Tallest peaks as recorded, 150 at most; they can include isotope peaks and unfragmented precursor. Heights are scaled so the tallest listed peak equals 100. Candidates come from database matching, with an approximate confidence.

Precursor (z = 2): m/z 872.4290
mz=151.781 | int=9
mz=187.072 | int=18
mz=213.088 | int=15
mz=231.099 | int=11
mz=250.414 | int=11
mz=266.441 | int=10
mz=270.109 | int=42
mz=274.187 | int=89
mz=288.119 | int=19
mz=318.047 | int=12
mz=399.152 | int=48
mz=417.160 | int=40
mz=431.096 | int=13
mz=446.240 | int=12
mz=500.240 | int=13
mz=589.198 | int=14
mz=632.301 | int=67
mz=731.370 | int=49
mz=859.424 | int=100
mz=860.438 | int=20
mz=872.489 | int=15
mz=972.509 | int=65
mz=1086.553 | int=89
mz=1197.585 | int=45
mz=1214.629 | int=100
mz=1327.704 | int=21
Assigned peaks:
| m/z | ion |
|---|---|
| 274.187 | y2 |
| 446.240 | y4 |
| 632.301 | y6 |
| 731.370 | y7 |
| 859.424 | y8 |
| 972.509 | y9 |
| 1086.553 | y10 |
| 1214.629 | y11 |
| 1327.704 | y12 |
| 187.072 | b2 |
| 288.119 | b3 |
| 417.160 | b4 |
| 1197.585 | y11-NH3 |
| 270.109 | b3-H2O |
| 399.152 | b4-H2O |
| 213.088 | internal-TE-H2O |
| 231.099 | internal-TE |
Best hit: DATEIQNIQVGEGDVR
ID confidence: 99%
Mods: none
Calculated monoisotopic mass: 1742.8435 Da
Error: -0.0 ppm
Share of listed intensity explained: 88%
Backbone bonds with an ion: 11 of 15
Stretches of unproven order: D1-A2, G11-E12, G13-D14, V15-R16

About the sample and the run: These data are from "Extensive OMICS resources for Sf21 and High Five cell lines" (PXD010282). Organisms in this study: Spodoptera frugiperda and Trichoplusia ni. Experimental condition: strain: High Five; material: cells; extract: tryptic peptides, high pH reversed-phase prefractionated; method: MaxQuant Andromeda peak list, HCD FTMS. The protease used was trypsin. Where isotope peaks gave a fragment's charge, it was converted to its singly charged m/z.